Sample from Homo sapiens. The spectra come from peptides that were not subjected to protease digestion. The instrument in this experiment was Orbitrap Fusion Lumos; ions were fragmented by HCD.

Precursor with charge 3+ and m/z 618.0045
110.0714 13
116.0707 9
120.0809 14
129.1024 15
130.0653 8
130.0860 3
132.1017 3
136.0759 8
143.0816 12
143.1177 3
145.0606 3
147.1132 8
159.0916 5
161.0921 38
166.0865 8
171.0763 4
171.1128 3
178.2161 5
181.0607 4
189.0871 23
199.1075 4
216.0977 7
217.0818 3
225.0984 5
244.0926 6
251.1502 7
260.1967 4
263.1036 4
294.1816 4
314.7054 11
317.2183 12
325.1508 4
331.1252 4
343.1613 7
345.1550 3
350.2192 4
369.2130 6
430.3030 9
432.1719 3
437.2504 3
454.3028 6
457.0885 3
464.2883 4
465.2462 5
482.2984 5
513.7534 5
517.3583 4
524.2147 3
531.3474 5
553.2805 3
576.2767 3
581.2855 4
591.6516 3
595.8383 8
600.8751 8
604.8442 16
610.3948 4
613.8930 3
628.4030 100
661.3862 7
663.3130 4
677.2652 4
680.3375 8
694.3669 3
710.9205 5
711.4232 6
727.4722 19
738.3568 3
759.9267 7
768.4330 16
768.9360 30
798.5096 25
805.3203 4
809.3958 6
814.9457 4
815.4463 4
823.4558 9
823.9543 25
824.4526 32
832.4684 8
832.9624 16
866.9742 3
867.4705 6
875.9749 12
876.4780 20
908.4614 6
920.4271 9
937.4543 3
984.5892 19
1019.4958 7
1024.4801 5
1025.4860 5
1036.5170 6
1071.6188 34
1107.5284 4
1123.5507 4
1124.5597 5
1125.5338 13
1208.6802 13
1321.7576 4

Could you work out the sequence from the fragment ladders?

Precursor record: m/z 618.0045 | charge 3+ | neutral mass 1850.992 Da.

Stepping through the y ions from the C-terminus, beginning from water plus a proton (19.018):
y1 147.1132: +128.0954 = K
y2 260.1967: +113.0835 = L/I
y3 317.2183: +57.0216 = G
y4 430.3030: +113.0847 = L/I
y5 531.3474: +101.0444 = T
y6 628.4030: +97.0556 = P
y7 727.4722: +99.0692 = V
y8 798.5096: +71.0374 = A
y9 984.5892: +186.0796 = W
y10 1071.6188: +87.0296 = S
y11 1208.6802: +137.0614 = H
y12 1321.7576: +113.0774 = L/I
What remains between the final y ion and the whole peptide (MH+)? 530.24 = a stretch that the mass alone does not identify

With a proton (1.007) as the starting point, the b ladder from the N-terminus reads:
b2 189.0871: +188.0798 = a gap that could be G + M, or S + T
b4 432.1719: +243.0848 = a gap that could be D + Q, or E + N, or G + W
b(n) 1125.5338: +693.3619 = a stretch that the mass alone does not identify

Across the two ladders, b 432.1719 to the complement of y 1321.7576: 99.08 = V

Sequence with mass gaps: [gap 188.0798][gap 243.0848]VLHSWAVPTLGLK. L = Leu or Ile.

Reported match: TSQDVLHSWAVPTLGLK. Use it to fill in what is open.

188.0798 Da is TS, whose residues add up to 188.080.
243.0848 Da is QD, whose residues add up to 243.086.
The whole peptide comes to 1850.989 Da, against 1850.992 measured.

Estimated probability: 99%
Labelled peaks: 147.1132 y1; 260.1967 y2; 317.2183 y3; 430.3030 y4; 531.3474 y5; 628.4030 y6; 314.7054 y6 2+; 727.4722 y7; 798.5096 y8; 984.5892 y9; 1071.6188 y10; 1208.6802 y11; 604.8442 y11 2+; 1321.7576 y12; 661.3862 y12 2+; 710.9205 y13 2+; 768.4330 y14 2+; 832.4684 y15 2+; 875.9749 y16 2+; 189.0871 b2; 432.1719 b4; 1125.5338 b10; 129.1024 y1-H2O; 130.0860 y1-NH3; 610.3948 y6-H2O; 595.8383 y11-H2O 2+; 759.9267 y14-NH3 2+; 823.4558 y15-H2O 2+; 823.9543 y15-NH3 2+; 866.9742 y16-H2O 2+; 867.4705 y16-NH3 2+; 171.0763 b2-H2O; 1107.5284 b10-H2O; 161.0921 a2; 143.1177 AV-CO internal; 171.1128 AV internal; 199.1075 PT internal; 216.0977 SQ internal; 225.0984 HS internal; 244.0926 QD internal; 251.1502 LH internal; 331.1252 SQD internal; 343.1613 QDV internal; 345.1550 SWA internal; 350.2192 VLH internal; 369.2130 AVPT internal; 437.2504 VLHS internal; 465.2462 DVLH internal; 482.2984 PTLGL internal; 110.0714 immonium H; 159.0916 immonium W; 711.4232 y13 2+ iso1; 824.4526 y15-NH3 2+ iso1; 832.9624 y15 2+ iso1; 876.4780 y16 2+ iso1